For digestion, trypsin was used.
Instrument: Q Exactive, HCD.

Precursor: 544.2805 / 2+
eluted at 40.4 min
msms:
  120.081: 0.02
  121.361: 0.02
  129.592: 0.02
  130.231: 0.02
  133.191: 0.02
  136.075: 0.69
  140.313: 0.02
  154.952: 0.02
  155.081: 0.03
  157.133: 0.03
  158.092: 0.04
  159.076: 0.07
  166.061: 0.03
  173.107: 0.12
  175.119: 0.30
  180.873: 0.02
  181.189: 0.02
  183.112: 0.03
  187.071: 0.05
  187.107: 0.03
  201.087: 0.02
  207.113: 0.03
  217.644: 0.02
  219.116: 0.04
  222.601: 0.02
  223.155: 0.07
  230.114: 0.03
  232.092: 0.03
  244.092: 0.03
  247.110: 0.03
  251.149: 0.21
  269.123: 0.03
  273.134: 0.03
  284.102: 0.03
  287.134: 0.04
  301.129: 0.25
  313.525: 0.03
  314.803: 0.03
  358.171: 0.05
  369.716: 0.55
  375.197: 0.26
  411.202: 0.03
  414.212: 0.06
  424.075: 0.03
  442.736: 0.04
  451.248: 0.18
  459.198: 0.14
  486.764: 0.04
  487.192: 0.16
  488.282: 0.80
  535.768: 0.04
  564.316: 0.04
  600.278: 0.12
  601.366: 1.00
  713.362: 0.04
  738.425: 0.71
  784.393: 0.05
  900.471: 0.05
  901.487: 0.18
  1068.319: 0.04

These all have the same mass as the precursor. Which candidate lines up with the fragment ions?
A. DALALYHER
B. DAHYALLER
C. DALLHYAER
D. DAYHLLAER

Best fit: D

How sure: 99%
Peak assignments: 136.075: imm(Y); 158.092: y1-NH3+; 159.076: a2+; 175.119: y1+; 187.071: b2+; 201.087: internal-AE; 223.155: internal-HL-CO; 251.149: internal-HL; 273.134: internal-YH-CO; 287.134: y2-NH3+; 301.129: internal-YH; 358.171: y3-NH3+; 369.716: y6++; 375.197: y3+; 414.212: internal-YHL; 442.736: y7-NH3++; 451.248: y7++; 459.198: a4+; 486.764: y8++; 487.192: b4+; 488.282: y4+; 535.768: prec-NH3++; 600.278: b5+; 601.366: y5+; 713.362: b6+; 738.425: y6+; 784.393: b7+; 901.487: y7+